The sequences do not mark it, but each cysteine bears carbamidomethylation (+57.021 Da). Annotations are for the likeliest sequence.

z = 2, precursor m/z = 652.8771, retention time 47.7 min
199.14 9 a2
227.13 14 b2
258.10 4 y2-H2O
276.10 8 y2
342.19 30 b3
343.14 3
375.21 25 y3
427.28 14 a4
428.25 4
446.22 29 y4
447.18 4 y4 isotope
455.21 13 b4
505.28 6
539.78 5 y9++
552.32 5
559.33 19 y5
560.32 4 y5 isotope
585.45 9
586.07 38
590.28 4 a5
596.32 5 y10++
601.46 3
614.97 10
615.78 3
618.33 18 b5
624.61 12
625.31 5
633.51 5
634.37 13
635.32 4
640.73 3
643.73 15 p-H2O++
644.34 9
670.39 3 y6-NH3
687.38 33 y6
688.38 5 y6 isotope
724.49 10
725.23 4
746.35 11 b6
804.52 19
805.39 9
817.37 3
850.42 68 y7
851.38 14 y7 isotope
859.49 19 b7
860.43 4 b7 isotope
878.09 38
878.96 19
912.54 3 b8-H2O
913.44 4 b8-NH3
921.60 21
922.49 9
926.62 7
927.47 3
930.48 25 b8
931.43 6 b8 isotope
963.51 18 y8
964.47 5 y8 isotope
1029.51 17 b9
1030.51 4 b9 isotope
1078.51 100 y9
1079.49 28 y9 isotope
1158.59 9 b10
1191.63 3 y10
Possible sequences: {"LLDLYQLAVEK": "99%"}
Modifications: none | Monoisotopic mass: 1303.7388 Da | Intensity explained: 69% | Cleavages seen: 10 of 10

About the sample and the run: Sample details: run type: standard; material: synthetic tryptic peptide pool. Spectra from Orbitrap Fusion ETD, fragmentation method CID. The fragment scans are low resolution (about ±0.5 m/z). Origin: chemical peptide synthesis.